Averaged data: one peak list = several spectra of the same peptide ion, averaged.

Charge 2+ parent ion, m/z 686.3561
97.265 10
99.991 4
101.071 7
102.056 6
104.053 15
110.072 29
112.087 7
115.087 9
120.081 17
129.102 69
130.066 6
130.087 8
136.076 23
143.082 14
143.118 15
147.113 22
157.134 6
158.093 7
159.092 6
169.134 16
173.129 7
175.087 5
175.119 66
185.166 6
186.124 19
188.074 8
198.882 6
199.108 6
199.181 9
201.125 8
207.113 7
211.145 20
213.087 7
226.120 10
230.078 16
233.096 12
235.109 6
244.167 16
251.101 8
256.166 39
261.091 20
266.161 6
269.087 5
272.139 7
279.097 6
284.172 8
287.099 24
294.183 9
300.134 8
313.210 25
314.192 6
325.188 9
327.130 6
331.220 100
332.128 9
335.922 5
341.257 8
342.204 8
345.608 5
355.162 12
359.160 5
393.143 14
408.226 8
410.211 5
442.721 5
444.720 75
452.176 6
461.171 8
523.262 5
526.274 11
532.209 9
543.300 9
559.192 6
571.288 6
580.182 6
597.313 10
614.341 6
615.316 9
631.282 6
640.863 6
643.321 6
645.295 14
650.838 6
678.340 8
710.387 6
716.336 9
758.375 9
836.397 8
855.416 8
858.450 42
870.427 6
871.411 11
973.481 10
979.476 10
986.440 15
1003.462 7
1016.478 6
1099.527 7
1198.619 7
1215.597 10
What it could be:
- AALIDC[Carboxymethyl]LAPDRR (confidence 99%)
Modified residues: carboxymethylation on C6
Protein match: Outer membrane protein A (ompA, P0A910)
Protein's organism: Escherichia coli
Fragment matches: 175.119 -> y1, 331.220 -> y2, 543.300 -> y4, 614.341 -> y5, 444.720 -> y7^2, 1003.462 -> y8, 615.316 -> y10^2, 650.838 -> y11^2, 143.082 -> b2, 256.166 -> b3, 645.295 -> b6, 758.375 -> b7, 158.093 -> y1-NH3, 313.210 -> y2-H2O, 314.192 -> y2-NH3, 526.274 -> y4-NH3, 597.313 -> y5-NH3, 870.427 -> y7-H2O, 871.411 -> y7-NH3, 986.440 -> y8-NH3, 1099.527 -> y9-NH3, 115.087 -> a2, 342.204 -> int(LID), 461.171 -> int(DC[Carboxymethyl]LA), 112.087 -> imm. R-NH3

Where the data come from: Organism(s): Escherichia coli. Fragmentation technique: HCD.